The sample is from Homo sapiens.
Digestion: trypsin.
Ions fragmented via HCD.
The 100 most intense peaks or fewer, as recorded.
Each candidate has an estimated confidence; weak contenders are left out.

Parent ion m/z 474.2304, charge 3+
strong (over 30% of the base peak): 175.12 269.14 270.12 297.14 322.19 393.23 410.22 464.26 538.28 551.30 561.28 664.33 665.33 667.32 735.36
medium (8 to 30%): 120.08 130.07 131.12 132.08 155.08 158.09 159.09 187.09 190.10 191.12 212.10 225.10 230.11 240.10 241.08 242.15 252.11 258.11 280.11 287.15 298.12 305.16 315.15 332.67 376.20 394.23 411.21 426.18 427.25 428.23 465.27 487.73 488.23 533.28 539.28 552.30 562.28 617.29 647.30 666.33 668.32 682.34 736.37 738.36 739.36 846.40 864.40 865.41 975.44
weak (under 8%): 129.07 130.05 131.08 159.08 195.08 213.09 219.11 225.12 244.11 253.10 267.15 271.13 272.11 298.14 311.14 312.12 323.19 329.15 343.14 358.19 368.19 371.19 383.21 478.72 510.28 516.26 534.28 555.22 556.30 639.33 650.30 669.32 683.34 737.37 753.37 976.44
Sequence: (-17.03)-QWLQEAMSAAFR 99%
PTMs: cyclisation to pyroglutamate on the N-terminus
Theoretical neutral mass: 1419.6605 Da
Mass error: +6.2 ppm
Intensity explained: 56%
Bond coverage: 8 of 11
Residues whose order the peaks leave open: Q1-W2, L3-E5
Interpreted peaks:
664.33: y6-H2O
393.23: y3
551.30: y5
735.36: y7-H2O
175.12: y1
270.12: a2
464.26: y4
322.19: y2
665.33: y6-H2O isotope
864.40: y8-H2O
305.16: y2-NH3
533.28: y5-H2O
682.34: y6
120.08: imm F
552.30: y5 isotope
736.37: y7-H2O isotope
242.15: int. LQ
428.23: int. WLQ
212.10: int. SAA-H2O
158.09: y1-NH3
280.11: b2-H2O
240.10: int. QE-H2O
394.23: y3 isotope
258.11: int. QE
298.12: b2
865.41: y8-H2O isotope
332.67: y6-H2O++
159.09: imm W
376.20: y3-NH3
666.33: y6-H2O 2nd isotope
230.11: int. SAA
191.12: int. AF-CO
465.27: y4 isotope
534.28: y5-H2O isotope
683.34: y6 isotope
311.14: int. QEA-H2O
650.30: b5-H2O
131.08: int. SA-CO
271.13: a2 isotope
753.37: y7
159.08: int. SA
329.15: int. QEA
383.21: a3
267.15: y5-H2O++
371.19: int. LQE
219.11: int. AF
323.19: y2 isotope
368.19: y7-H2O++
737.37: y7-H2O 2nd isotope